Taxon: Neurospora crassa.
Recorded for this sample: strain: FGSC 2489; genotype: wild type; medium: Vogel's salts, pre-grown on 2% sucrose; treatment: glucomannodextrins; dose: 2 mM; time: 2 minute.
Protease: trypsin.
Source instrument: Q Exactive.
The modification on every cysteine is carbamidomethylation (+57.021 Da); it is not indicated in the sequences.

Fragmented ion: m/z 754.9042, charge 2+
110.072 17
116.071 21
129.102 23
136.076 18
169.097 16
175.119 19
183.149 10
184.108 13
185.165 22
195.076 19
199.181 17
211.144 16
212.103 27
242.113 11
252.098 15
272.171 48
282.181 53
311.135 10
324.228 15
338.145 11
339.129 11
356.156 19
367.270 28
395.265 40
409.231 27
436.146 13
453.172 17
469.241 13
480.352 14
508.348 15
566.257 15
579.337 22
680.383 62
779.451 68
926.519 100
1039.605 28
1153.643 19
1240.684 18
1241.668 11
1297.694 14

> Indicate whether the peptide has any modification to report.
No modification to report.

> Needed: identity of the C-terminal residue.
Residue: arginine (R).

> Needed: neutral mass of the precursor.
1507.794 Da, from (m/z − 1.00728) × 2.

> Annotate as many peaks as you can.
y_1 175.119
y_2 272.171
y_3 409.231
y_5 579.337
y_6 680.383
y_7 779.451
y_8 926.519
y_9 1039.605
y_10 1153.643
y_11 1240.684
y_12 1297.694
b_2 212.103
b_4 356.156
b_2-NH3 195.076
b_3-NH3 252.098
b_4-H2O 338.145
b_4-NH3 339.129
b_5-NH3 453.172
b_6-NH3 566.257
a_2 184.108
internal PGS 242.113
internal PGSNL 469.241
H immonium 110.072

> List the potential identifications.
NPGSNLFVTGIHPR, 99%

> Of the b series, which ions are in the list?
b2 and b4.